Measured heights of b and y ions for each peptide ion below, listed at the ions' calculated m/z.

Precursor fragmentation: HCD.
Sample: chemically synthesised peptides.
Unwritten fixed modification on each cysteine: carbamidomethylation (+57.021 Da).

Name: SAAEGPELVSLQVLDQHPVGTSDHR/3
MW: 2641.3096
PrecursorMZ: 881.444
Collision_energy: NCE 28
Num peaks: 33
159.076 36 b2
175.119 14 y1
230.114 42 b3
312.178 100 y2
359.156 23 b4
416.178 12 b5
427.205 3 y3
503.247 3 y9(2+)
514.237 4 y4
567.276 3 y10(2+)
624.789 3 y11(2+)
642.273 3 b7
672.306 9 y6
681.331 7 y12(2+)
730.866 9 y13(2+)
755.357 10 b8
794.895 11 y14(2+)
851.437 16 y15(2+)
854.425 9 b9
868.427 35 y8
894.953 69 y16(2+)
936.479 9 b18(2+)
944.487 38 y17(2+)
1001.029 12 y18(2+)
1005.486 6 y9
1065.047 6 b21(2+)
1065.551 5 y19(2+)
1114.077 23 y20(2+)
1133.545 9 y10
1142.588 27 y21(2+)
1207.109 4 y22(2+)
1248.572 5 y11
1361.656 6 y12

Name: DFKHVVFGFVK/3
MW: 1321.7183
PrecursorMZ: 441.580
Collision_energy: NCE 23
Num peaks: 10
147.113 55 y1
197.128 13 y3(2+)
314.166 15 b5(2+)
363.700 50 b6(2+)
450.271 20 y4
528.257 30 b4
530.819 26 y9(2+)
597.340 100 y5
627.325 36 b5
696.408 28 y6

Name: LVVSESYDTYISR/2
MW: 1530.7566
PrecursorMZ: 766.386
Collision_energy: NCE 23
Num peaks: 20
175.119 9 y1
213.160 90 b2
262.151 17 y2
312.228 31 b3
375.235 10 y3
399.260 9 b4
528.303 9 b5
538.298 10 y4
610.775 4 y10(2+)
615.335 7 b6
639.346 16 y5
660.309 40 y11(2+)
709.844 5 y12(2+)
754.373 28 y6
893.425 7 b8
917.436 30 y7
1004.468 67 y8
1133.511 31 y9
1220.543 100 y10
1319.611 86 y11

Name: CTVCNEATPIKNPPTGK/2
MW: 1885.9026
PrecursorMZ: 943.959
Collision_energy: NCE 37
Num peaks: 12
147.113 3 y1
204.134 6 y2
262.086 18 b2
305.182 5 y3
361.154 10 b3
402.235 18 y4
499.287 100 y5
613.330 17 y6
741.425 8 y7
951.562 16 y9
1052.610 5 y10
1388.630 3 b12

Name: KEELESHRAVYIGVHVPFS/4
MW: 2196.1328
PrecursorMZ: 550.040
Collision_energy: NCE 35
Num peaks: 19
106.050 72 y1
253.118 10 y2
258.145 4 b2
350.171 10 y3
393.875 3 b10(3+)
500.271 6 b4
504.932 7 b13(3+)
505.257 9 b8(2+)
540.775 10 b9(2+)
583.641 64 b15(3+)
590.309 22 b10(2+)
616.664 14 b16(3+)
629.314 15 b5
671.841 21 b11(2+)
728.383 7 b12(2+)
756.894 73 b13(2+)
806.428 100 b14(2+)
874.958 22 b15(2+)
924.492 8 b16(2+)

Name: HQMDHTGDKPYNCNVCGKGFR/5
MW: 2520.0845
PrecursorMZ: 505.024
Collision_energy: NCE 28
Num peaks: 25
175.119 9 y1
266.125 15 b2
325.129 63 b5(2+)
362.682 12 y6(2+)
375.653 29 b6(2+)
379.209 51 y3
412.216 5 y7(2+)
437.524 8 b11(3+)
461.677 9 b8(2+)
469.237 13 y8(2+)
491.224 20 y12(3+)
512.192 54 b4
525.725 18 b9(2+)
533.922 7 y13(3+)
549.253 44 y9(2+)
564.325 45 y5
566.896 19 b14(3+)
591.272 64 y15(3+)
599.919 10 b15(3+)
606.274 29 y10(2+)
624.954 100 y16(3+)
649.251 8 b5
687.806 12 y11(2+)
724.356 27 y6
736.332 33 y12(2+)

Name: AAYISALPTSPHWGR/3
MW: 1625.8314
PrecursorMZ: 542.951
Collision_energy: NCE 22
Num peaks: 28
143.081 6 b2
175.119 1 y1
232.140 1 y2
306.145 28 b3
326.669 1 y5(2+)
370.185 1 y6(2+)
418.220 1 y3
419.229 10 b4
469.236 43 y8(2+)
506.261 4 b5
525.778 18 y9(2+)
555.279 1 y4
561.296 18 y10(2+)
577.298 3 b6
604.812 100 y11(2+)
605.317 60 b12(2+)
652.331 3 y5
661.354 35 y12(2+)
690.382 2 b7
739.363 1 y6
742.886 15 y13(2+)
778.404 1 y14(2+)
840.411 1 y7
937.464 12 y8
1050.548 1 y9
1121.585 1 y10
1208.617 1 y11
1209.626 1 b12